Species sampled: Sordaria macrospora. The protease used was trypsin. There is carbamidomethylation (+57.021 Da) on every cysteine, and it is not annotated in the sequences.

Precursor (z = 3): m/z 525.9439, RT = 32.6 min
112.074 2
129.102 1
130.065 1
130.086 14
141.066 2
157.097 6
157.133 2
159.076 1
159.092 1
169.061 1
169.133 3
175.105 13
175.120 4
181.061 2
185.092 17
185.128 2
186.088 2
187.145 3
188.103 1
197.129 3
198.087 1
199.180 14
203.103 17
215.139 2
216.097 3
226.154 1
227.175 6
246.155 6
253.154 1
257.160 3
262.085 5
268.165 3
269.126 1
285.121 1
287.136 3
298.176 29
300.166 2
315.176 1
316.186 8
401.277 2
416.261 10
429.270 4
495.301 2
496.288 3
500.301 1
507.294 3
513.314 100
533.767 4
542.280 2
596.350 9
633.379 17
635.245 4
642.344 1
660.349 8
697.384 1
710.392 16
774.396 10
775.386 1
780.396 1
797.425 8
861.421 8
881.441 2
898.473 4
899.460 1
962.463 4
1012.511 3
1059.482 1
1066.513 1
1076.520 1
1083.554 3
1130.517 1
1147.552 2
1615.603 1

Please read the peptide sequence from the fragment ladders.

The precursor appears at m/z 525.9439 with charge 3+; its neutral mass is 1574.810 Da.

y ions in order from the C-terminus, measured from water plus a proton (19.018):
y1 175.120: +156.102 = R
y2 246.155: +71.035 = A
y4 416.261: +170.106 = a gap that fits A + V, or G + L/I (order open)
y5 513.314: +97.053 = P
y6 660.349: +147.035 = M(+15.99)
y7 774.396: +114.047 = N
y8 861.421: +87.025 = S
y9 962.463: +101.042 = T
y10 1076.520: +114.057 = N
y11 1147.552: +71.032 = A
How far from the last y ion to MH+? 428.27 = a gap, left open

The b series goes from the N-terminus, and its starting value is a proton (1.007):
b2 203.103: +202.096 = a gap that fits A + M, or T + T (order open)
b3 316.186: +113.083 = L/I
b4 429.270: +113.084 = L/I
b5 500.301: +71.031 = A

These singly charged ions give only part of the sequence: [202.096 Da]LLANTSNM[Oxidation]P[170.106 Da]AR. Leu and Ile weigh the same, so both are written L.

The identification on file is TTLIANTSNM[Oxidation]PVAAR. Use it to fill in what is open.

TT weighs 202.095, for the gap of 202.096.
VA weighs 170.106, for the gap of 170.106.
The whole peptide comes to 1574.809 Da, against 1574.810 measured.

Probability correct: 99%
Annotated peaks:
- IA-CO internal, 157.133
- PV-CO internal, 169.133
- a2, 175.105
- y1, 175.120
- b2-H2O, 185.092
- IA internal, 185.128
- AN internal, 186.088
- TL-CO internal, 187.145
- NT-CO internal, 188.103
- PV internal, 197.129
- NT-H2O internal, 198.087
- LI-CO internal, 199.180
- b2, 203.103
- TL internal, 215.139
- NT internal, 216.097
- LI internal, 227.175
- y2, 246.155
- y5²⁺, 257.160
- NM[Oxidation] internal, 262.085
- PVA internal, 268.165
- ANT-H2O internal, 269.126
- ANT internal, 287.136
- b3-H2O, 298.176
- y3-NH3, 300.166
- b3, 316.186
- a4, 401.277
- y4, 416.261
- b4, 429.270
- y5-NH3, 496.288
- b5, 500.301
- y5, 513.314
- y6-CH4SO, 596.350
- y6, 660.349
- b7-H2O, 697.384
- y7-CH4SO, 710.392
- y7, 774.396
- y8-CH4SO, 797.425
- y8, 861.421
- b9-H2O, 898.473
- y9, 962.463
- y10-CH4SO, 1012.511
- y10-NH3, 1059.482
- y10, 1076.520
- y11-CH4SO, 1083.554
- y11-NH3, 1130.517
- y11, 1147.552